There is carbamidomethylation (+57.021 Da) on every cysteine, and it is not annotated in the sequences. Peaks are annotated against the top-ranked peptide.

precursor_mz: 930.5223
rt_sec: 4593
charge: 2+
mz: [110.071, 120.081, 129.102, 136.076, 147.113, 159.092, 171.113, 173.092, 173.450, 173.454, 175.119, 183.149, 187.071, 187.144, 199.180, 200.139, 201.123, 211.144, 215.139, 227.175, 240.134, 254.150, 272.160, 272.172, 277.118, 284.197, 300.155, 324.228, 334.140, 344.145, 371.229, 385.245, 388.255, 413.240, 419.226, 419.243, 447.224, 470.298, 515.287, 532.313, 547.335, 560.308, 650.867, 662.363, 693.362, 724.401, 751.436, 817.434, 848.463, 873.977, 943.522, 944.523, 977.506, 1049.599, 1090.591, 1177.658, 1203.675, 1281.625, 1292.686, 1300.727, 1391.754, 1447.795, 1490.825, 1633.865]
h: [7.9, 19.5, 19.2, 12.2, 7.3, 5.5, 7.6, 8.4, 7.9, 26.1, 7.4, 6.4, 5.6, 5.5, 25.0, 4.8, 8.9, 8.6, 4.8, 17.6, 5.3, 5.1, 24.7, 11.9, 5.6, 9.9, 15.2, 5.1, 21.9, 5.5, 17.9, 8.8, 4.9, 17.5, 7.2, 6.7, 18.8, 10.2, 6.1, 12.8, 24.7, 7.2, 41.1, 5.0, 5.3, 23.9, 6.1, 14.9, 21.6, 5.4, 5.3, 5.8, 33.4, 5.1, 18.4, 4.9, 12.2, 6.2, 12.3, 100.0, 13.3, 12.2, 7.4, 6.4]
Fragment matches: 175.119 [y1 +R], 272.172 [y2 +P], 419.243 [y3 +F], 547.335 [y4 +K], 662.363 [y5 +D], 848.463 [y7 +SV], 977.506 [y8 +E], 1090.591 [y9 +I], 1203.675 [y10 +L], 1300.727 [y11 +P], 650.867 [y11^2], 1447.795 [y12 +F], 724.401 [y12^2], 1633.865 [y14 +GE], 817.434 [y14^2], 873.977 [y15^2 +L], 227.175 [b2 +LL], 284.197 [b3 +G], 413.240 [b4 +E], 560.308 [b5 +F], 199.180 [a2], 385.245 [a4], 532.313 [a5], 171.113 [internal LG], 183.149 [internal PL-28], 187.071 [internal GE], 211.144 [internal PL], 277.118 [internal EF], 300.155 [internal LGE], 324.228 [internal PLI], 334.140 [internal GEF], 447.224 [internal LGEF], 120.081 [imm. F]
Peptide: LLGEFPLIESVDKFPR - 0.99
Mods: none; Elemental formula: C88H138N20O24; Calculated monoisotopic mass: 1859.0193 Da; Intensity explained: 67%; Source protein: 2,3,4,5-tetrahydropyridine-2,6-dicarboxylate N-succinyltransferase (dapD, A0AA86E3B5); Protein positions: 202-217; Species: Sulfurospirillum multivorans; Observed mass: 1859.030 Da; Residues whose order the peaks leave open: S10-V11

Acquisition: Species in the dataset: Sulfurospirillum multivorans and Sulfurospirillum cavolei NBRC 109482. Conditions of this sample: material: cells; extract: crude extract, short SDS gel cleanup. The digesting enzyme was trypsin. Instrument = Orbitrap Fusion; fragmentation = HCD.